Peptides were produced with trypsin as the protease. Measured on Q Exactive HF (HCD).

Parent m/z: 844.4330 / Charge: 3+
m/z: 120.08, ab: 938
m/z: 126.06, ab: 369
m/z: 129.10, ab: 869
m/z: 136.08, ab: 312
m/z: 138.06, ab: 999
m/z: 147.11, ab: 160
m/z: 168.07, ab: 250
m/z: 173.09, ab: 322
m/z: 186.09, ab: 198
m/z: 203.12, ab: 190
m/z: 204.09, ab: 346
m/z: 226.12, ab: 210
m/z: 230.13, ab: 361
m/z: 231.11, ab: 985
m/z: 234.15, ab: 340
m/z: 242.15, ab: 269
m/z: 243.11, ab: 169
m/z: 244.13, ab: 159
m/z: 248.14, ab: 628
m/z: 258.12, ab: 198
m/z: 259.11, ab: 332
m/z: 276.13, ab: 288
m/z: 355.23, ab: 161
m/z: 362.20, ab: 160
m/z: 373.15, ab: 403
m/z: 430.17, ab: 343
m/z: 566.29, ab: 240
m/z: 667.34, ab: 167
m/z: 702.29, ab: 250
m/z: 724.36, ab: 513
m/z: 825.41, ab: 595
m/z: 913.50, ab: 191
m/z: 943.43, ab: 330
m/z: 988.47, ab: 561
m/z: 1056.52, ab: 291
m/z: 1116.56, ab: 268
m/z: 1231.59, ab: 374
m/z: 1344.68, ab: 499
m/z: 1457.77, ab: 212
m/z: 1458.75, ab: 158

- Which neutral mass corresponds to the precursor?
  In daltons, 2530.277, from (m/z − 1.00728) × 3.

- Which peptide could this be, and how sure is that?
  1) QFNGGSELQLILDKYTGTGFQSK - 99%

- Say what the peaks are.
  imm(F) (120.08) | y1-H2O (129.10) | imm(Y) (136.08) | y1 (147.11) | y3-NH3++ (173.09) | y2 (234.15) | int LQ (242.15) | int DK (244.13) | a2 (248.14) | b2-H2O (258.12) | b2-NH3 (259.11) | b2 (276.13) | int LQL (355.23) | y3 (362.20) | b3-NH3 (373.15) | b4-NH3 (430.17) | y5 (566.29) | y6 (667.34) | b7-H2O (702.29) | y7 (724.36) | y8 (825.41) | b9-H2O (943.43) | y9 (988.47) | b10-H2O (1056.52) | y10 (1116.56) | y11 (1231.59) | y12 (1344.68) | y13 (1457.77)

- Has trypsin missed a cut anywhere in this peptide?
  Cleavage was missed after K14, for a total of 1.

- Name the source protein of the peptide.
  Xyloglucan endotransglucosylase/hydrolase protein 4 (XTH4, Q39099), residues 50 to 72.